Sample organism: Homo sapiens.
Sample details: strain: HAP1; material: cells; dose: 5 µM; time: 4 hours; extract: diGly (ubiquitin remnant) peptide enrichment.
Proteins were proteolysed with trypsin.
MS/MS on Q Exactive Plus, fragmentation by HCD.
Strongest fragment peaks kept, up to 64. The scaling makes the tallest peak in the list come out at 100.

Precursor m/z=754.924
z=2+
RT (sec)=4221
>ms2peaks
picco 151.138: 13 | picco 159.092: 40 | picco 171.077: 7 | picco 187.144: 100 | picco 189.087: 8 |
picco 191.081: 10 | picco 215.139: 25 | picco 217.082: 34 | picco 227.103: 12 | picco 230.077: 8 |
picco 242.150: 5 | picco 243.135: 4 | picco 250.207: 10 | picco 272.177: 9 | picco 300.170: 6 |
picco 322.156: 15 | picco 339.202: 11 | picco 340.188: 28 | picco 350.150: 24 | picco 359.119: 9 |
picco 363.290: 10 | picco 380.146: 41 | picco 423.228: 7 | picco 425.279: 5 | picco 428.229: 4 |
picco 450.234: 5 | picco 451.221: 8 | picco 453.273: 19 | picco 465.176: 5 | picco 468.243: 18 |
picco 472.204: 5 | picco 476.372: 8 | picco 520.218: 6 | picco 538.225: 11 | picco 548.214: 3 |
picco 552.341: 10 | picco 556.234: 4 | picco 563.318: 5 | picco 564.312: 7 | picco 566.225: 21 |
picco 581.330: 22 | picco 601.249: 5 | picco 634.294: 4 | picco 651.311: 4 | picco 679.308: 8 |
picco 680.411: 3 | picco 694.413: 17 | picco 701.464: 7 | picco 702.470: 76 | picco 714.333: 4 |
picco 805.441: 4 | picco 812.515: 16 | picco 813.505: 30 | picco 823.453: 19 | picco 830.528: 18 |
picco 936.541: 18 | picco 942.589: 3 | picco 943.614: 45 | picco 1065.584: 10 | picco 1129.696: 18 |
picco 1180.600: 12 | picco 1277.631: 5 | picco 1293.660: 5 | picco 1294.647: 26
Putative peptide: TDYWLQPEIIVK[Label:2H(4)] - 0.99
Mods: a SILAC label on K12 | Formula: C72H105[2H]4N15O20 | Calculated monoisotopic mass: 1507.8224 Da | Backbone bonds with an ion: 9 of 11 | From protein: DNA/RNA-binding protein KIN17 (KIN, O60870) | Position in protein: 277-288 | Taxon: Homo sapiens | Order not fixed by the main ion series: T1-D2, P7-E8
Annotated peaks: 151.138 is y1+ | 159.092 is imm W | 189.087 is a2+ | 215.139 is EI-CO internal | 217.082 is b2+ | 227.103 is PE internal | 242.150 is LQ internal | 243.135 is EI internal | 250.207 is y2+ | 272.177 is WL-CO internal | 300.170 is WL internal | 322.156 is YW-CO internal | 339.202 is LQP internal | 340.188 is PEI internal | 350.150 is YW internal | 363.290 is y3+ | 380.146 is b3+ | 428.229 is WLQ internal | 453.273 is PEII internal | 465.176 is DYW internal | 468.243 is LQPE internal | 476.372 is y4+ | 548.214 is b4-H2O+ | 552.341 is PEIIV internal | 566.225 is b4+ | 651.311 is a5+ | 679.308 is b5+ | 702.470 is y6+ | 812.515 is y7-H2O+ | 813.505 is y7-NH3+ | 830.528 is y7+ | 943.614 is y8+ | 1129.696 is y9+